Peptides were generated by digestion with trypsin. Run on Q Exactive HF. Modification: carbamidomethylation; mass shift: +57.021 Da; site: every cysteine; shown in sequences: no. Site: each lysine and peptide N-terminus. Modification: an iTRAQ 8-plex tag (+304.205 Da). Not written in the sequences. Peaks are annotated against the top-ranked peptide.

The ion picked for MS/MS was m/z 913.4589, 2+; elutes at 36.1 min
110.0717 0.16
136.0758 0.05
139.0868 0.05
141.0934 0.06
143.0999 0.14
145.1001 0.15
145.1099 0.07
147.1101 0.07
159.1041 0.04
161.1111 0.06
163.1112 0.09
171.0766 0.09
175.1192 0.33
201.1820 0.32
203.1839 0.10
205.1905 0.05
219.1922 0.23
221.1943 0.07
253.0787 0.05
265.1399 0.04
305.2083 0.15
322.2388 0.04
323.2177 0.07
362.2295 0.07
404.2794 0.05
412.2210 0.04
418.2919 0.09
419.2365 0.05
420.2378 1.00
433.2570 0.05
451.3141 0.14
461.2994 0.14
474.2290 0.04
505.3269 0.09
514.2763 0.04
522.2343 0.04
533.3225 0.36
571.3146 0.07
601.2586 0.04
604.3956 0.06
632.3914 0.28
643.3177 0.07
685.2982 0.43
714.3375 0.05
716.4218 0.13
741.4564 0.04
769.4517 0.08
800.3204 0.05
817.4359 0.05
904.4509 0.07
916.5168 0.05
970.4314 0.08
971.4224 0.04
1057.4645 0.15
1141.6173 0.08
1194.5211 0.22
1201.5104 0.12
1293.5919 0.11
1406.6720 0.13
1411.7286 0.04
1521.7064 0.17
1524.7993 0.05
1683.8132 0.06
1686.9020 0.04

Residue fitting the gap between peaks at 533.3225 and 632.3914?
The two peaks differ by 99.0689; this matches valine (V), residue mass 99.0684.

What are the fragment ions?
110.0717  imm H
136.0758  imm Y
175.1192  y1
420.2378  b1
505.3269  a2
522.2343  y4
533.3225  b2
571.3146  b8++
604.3956  a3
632.3914  b3
685.2982  y5
741.4564  a4
769.4517  b4
800.3204  y6
904.4509  precursor-H2O++
970.4314  y8
1057.4645  y9
1141.6173  b8
1194.5211  y10
1293.5919  y11
1406.6720  y12

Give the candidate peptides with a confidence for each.
- DIVHSGLDYSMER (99%)

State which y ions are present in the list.
y1, y4, y5, y6, y8, y9, y10, y11 and y12.

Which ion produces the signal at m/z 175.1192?
m/z 175.1192 is due to y1, that is, the last residue (R), charge 1+.

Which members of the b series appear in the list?
b1, b2, b3, b4 and b8.